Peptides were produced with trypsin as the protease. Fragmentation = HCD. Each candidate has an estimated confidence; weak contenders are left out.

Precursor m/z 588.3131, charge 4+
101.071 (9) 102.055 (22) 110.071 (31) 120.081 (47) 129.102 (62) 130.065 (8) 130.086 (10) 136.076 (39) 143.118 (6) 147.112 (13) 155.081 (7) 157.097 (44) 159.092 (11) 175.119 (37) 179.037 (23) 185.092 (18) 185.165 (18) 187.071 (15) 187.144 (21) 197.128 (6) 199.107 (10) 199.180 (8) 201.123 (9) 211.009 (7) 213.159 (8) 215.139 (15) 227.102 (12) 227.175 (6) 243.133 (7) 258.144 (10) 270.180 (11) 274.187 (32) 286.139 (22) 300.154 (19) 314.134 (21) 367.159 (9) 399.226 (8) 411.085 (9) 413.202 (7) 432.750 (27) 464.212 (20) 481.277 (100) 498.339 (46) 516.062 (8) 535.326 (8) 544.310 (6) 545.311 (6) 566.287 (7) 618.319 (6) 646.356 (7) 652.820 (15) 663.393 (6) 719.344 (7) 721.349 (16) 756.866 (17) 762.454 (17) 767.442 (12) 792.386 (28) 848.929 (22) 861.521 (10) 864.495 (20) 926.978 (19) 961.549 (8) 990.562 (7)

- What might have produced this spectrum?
  VGELVGVLAAHC(+57.02)QGEGRTLEVR
Probability correct: 0.99

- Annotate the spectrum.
  - imm(Q), 101.071
- imm(E), 102.055
- imm(H), 110.071
- a2, 129.102
- b2, 157.097
- y1, 175.119
- a3, 258.144
- internal LVG, 270.180
- y2, 274.187
- b3, 286.139
- internal GEL, 300.154
- b4, 399.226
- y15+++, 566.287
- y17+++, 618.319
- y11++, 652.820
- y12++, 721.349
- y13++, 756.866
- y14++, 792.386
- y15++, 848.929
- y17++, 926.978

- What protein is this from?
  Unconventional myosin-Ig (MYO1G, B0I1T2), residues 954 to 975.

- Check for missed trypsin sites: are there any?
  Yes, 1: after R17.